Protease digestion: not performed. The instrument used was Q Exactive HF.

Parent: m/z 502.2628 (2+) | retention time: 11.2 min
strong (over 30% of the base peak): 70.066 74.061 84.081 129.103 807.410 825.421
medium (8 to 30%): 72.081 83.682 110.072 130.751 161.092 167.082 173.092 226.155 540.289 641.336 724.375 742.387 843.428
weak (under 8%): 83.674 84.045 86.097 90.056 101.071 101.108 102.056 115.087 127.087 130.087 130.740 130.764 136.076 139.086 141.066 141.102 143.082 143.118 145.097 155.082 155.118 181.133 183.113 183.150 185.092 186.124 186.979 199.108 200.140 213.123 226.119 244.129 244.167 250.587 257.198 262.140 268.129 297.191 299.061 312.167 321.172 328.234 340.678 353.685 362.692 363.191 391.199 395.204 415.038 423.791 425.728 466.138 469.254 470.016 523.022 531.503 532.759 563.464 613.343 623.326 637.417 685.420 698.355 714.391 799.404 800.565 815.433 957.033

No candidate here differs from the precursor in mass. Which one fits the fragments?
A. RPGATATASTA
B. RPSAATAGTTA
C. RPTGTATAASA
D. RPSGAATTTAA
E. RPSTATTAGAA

RPSGAATTTAA, listed as D. Series b and y, matched ions: 1 for A, 1 for B, 1 for C, 10 for D and 3 for E.

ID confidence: very high, 99%
Annotated peaks: 70.07 = immonium P, 74.06 = immonium T, 90.06 = y1, 143.08 = y2-H2O, 161.09 = y2, 244.13 = y3-H2O, 262.14 = y3, 312.17 = b7-H2O(2+), 321.17 = b7(2+), 362.69 = b8-H2O(2+), 363.19 = y4, 469.25 = b5, 540.29 = b6, 613.34 = a7, 623.33 = b7-H2O, 641.34 = b7, 714.39 = a8, 724.38 = b8-H2O, 742.39 = b8, 815.43 = a9, 825.42 = b9-H2O, 843.43 = b9